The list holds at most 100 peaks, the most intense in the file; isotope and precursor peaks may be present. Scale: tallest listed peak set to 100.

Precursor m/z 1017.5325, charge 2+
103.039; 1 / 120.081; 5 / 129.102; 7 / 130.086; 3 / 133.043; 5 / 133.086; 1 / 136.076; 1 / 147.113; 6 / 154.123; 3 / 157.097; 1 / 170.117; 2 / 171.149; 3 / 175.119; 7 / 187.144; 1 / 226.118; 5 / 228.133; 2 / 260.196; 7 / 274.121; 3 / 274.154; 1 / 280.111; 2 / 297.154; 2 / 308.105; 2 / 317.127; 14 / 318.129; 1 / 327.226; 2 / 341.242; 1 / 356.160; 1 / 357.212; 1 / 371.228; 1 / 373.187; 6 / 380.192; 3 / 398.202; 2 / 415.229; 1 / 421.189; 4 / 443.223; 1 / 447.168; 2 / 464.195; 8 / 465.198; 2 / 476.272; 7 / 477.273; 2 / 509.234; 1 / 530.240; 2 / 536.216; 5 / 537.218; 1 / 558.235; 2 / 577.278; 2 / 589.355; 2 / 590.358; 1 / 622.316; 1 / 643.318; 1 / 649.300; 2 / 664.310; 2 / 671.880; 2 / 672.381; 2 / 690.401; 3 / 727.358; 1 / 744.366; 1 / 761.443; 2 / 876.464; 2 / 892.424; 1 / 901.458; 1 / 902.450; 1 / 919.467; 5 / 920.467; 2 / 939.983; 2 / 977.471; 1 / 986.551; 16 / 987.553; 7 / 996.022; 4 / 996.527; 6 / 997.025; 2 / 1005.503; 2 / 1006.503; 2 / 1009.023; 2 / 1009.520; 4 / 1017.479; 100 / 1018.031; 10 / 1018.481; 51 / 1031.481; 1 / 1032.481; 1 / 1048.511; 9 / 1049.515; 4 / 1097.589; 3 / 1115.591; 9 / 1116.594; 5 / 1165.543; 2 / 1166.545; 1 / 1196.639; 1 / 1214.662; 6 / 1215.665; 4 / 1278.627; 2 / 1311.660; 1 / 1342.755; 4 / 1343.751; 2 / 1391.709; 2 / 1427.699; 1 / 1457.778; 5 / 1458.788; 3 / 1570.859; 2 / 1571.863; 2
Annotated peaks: 147.113 y1, 260.196 y2, 476.272 y4, 589.355 y5, 690.401 y6, 761.443 y7, 986.551 y9, 1115.591 y10, 1214.662 y11, 1342.755 y12, 671.880 y12(2+), 1457.778 y13, 1570.859 y14, 157.097 b1, 317.127 b2, 464.195 b3, 577.278 b4, 919.467 b7, 1048.511 b8, 130.086 y1-NH3, 371.228 y3-H2O, 1097.589 y10-H2O, 1196.639 y11-H2O, 901.458 b7-H2O, 902.450 b7-NH3, 1031.481 b8-NH3, 1427.699 b12-H2O, 129.102 a1, 1009.023 prec-NH3(2+), 226.118 int(PQ), 280.111 int(C(+57.02)F-CO), 297.154 int(PQA), 308.105 int(C(+57.02)F), 357.212 int(LDK), 398.202 int(PQAT), 421.189 int(C(+57.02)FL), 536.216 int(C(+57.02)FLD), 120.081 Imm-F, 133.043 Imm-C(cam), 318.129 b2 M+1, 465.198 b3 M+1, 477.273 y4 M+1, 537.218 int(C(+57.02)FLD) M+1, 590.358 y5 M+1, 672.381 y12(2+) M+1, 920.467 b7 M+1, 987.553 y9 M+1, 1009.520 prec-NH3(2+) M+1, 1032.481 b8-NH3 M+1, 1049.515 b8 M+1, 1116.594 y10 M+1, 1215.665 y11 M+1, 1343.751 y12 M+1, 1458.788 y13 M+1, 1571.863 y14 M+1
Possible identities:
  (+43.01)-LC(+57.02)FLDKVEPQATISEIK (90%)
Mods: carbamylation on the N-terminus and carbamidomethylation on C2
Molecular formula: C90H148N22O29S
Theoretical neutral mass: 2033.0503 Da
Error: +0.1 ppm
Bonds covered: 14 of 16
From protein: Very-long-chain enoyl-CoA reductase (Tecr, Q9CY27)
Organism: Mus musculus
Stretches of unproven order: P9-Q10, S14-E15

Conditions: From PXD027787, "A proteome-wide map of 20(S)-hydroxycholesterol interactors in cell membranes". Sample source (organism): Mus musculus. Conditions of this sample: strain: NIH3T3; material: cell lysate; extract: biotinylated 20(S)-hydroxycholesterol probe pulldown. The proteins had been digested by trypsin. Fragmentation = HCD.